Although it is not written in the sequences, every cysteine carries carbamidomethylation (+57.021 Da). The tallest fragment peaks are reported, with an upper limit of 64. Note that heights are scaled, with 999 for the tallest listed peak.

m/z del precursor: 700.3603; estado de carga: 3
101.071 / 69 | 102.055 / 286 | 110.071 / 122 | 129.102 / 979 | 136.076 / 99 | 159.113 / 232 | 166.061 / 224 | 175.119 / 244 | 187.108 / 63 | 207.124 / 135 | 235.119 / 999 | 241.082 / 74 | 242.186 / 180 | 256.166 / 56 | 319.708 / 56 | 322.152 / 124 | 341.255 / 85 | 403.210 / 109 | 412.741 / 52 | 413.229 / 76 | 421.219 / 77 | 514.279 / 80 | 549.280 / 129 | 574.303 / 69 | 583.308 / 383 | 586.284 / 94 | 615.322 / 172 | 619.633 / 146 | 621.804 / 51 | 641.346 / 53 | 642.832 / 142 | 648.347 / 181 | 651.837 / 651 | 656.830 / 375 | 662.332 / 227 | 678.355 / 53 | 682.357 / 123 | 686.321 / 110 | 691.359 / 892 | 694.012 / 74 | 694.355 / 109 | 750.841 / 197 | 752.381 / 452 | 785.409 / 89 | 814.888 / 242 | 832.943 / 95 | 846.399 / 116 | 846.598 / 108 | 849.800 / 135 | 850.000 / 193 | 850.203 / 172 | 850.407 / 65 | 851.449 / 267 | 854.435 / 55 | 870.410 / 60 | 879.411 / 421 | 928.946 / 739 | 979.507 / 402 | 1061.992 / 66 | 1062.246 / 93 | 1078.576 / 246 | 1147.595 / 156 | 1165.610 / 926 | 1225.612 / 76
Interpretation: [+42.0106]-MTTQVPPHSVQVHTTTHR [0.90]
Modifications: acetylation on the N-terminus | Formula: C89H143N29O28S | Theoretical neutral mass: 2098.0378 Da | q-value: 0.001 | Stretches of unproven order: M1-P7, T16-H17
Peak identities: 101.071 imm(Q), 110.071 imm(H), 175.119 y1, 322.152 int. PHS, 413.229 y3, 421.219 int. PHSV, 514.279 y4, 549.280 int. PHSVQ, 574.303 y10-H2O++, 583.308 y10++, 615.322 y5, 642.832 y11-H2O++, 648.347 int. PHSVQV, 651.837 y11++, 691.359 y12-H2O++, 694.355 prec-H2O+++, 752.381 y6, 851.449 y7, 979.507 y8, 1078.576 y9, 1147.595 y10-H2O, 1165.610 y10

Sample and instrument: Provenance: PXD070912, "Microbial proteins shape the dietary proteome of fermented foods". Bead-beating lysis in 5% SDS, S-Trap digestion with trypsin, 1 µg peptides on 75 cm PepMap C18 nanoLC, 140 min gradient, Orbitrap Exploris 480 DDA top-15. Sample details: material: tempeh; extract: SDS lysate, S-Trap tryptic peptides. Digestion enzyme: trypsin. Acquisition details: instrument Orbitrap Exploris 480, fragmentation HCD.